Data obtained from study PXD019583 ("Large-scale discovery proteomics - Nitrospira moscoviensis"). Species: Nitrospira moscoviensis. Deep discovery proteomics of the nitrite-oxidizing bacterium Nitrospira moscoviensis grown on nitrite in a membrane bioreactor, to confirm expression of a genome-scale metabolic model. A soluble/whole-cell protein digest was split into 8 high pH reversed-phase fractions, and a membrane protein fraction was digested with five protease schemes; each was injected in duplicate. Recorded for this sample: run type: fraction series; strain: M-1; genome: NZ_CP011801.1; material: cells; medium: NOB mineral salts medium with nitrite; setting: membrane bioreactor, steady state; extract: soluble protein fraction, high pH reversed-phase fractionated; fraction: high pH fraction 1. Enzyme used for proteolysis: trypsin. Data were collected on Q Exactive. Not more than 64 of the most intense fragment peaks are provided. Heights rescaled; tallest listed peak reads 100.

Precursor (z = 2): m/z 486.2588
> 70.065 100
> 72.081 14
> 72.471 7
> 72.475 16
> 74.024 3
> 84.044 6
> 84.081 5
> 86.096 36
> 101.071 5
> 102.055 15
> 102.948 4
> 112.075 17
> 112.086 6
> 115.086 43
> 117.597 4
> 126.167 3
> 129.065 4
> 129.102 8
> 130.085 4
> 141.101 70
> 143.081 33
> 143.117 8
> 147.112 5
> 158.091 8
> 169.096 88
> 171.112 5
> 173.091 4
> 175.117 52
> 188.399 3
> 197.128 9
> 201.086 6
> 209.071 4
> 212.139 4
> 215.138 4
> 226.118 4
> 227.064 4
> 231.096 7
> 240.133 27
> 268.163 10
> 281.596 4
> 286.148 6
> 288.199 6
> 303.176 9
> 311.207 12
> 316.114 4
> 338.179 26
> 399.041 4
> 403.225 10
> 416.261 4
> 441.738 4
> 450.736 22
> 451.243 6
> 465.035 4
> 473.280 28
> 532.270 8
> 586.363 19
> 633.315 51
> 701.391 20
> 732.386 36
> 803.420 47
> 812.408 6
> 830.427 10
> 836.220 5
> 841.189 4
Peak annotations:
175.117 → y1 +R
403.225 → y3 +LD
532.270 → y4 +E
633.315 → y5 +T
732.386 → y6 +V
803.420 → y7 +A
450.736 → y8^2 +P
169.096 → b2 +AP
240.133 → b3 +A
158.091 → y1-NH3
441.738 → y8-H2O^2
141.101 → a2
212.139 → a3
143.117 → internal AV-CO
171.112 → internal AV
231.096 → internal TE
268.163 → internal PAV
70.065 → P immonium
72.081 → V immonium
84.044 → E-H2O immonium
86.096 → L/I immonium
102.055 → E immonium
112.086 → R-NH3 immonium
Match: APAVTELDR (confidence 99%)
Formula: C41H70N12O15
Monoisotopic mass: 970.5084 Da
Mass error: -5.5 ppm
Share of listed intensity explained: 63%
From protein: asparagine synthase (glutamine-hydrolyzing) (NITMOv2_3390, A0A0K2GGN6)
Residues: 463-471
Organism: Nitrospira moscoviensis